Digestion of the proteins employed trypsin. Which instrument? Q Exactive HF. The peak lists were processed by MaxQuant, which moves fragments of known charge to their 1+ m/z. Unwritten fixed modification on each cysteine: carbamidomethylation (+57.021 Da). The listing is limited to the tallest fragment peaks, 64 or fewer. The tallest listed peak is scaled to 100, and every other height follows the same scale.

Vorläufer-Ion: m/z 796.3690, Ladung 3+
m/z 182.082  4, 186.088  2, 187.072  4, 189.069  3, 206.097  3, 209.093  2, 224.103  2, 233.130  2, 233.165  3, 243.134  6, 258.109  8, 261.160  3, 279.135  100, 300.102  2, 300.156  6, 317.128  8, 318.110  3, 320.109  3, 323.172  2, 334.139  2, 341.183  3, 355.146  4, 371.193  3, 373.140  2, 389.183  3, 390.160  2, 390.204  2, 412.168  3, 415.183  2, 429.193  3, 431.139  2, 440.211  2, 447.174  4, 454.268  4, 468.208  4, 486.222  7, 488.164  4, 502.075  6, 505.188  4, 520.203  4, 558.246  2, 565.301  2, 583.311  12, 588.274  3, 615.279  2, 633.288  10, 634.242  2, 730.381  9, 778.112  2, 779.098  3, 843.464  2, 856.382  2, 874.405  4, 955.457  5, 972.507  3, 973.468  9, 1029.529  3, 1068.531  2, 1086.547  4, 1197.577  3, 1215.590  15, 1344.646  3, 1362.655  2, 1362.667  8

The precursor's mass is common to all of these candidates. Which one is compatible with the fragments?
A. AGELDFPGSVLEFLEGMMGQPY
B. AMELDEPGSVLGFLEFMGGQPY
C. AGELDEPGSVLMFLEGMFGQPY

It's A: AGELDFPGSVLEFLEGMMGQPY.

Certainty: 0.99
Peak labels: 182.082 (y1), 279.135 (y2), 258.109 (b3), 371.193 (b4), 486.222 (b5), 633.288 (b6), 973.468 (b10), 1086.547 (b11), 1215.590 (b12), 1362.655 (b13), 389.183 (y3-H2O), 468.208 (b5-H2O), 615.279 (b6-H2O), 856.382 (b9-H2O), 955.457 (b10-H2O), 1068.531 (b11-H2O), 1197.577 (b12-H2O), 1344.646 (b13-H2O), 186.088 (int(GQ)), 187.072 (int(GE)), 189.069 (int(GM)), 233.165 (int(FL-CO)), 243.134 (int(EL)), 261.160 (int(FL)), 300.102 (int(EGM-H2O)), 300.156 (int(GEL)), 317.128 (int(MGQ)), 318.110 (int(EGM)), 320.109 (int(GMM)), 341.183 (int(PGSV)), 390.204 (int(LEF)), 415.183 (int(GELD)), 454.268 (int(PGSVL)), 583.311 (int(PGSVLE))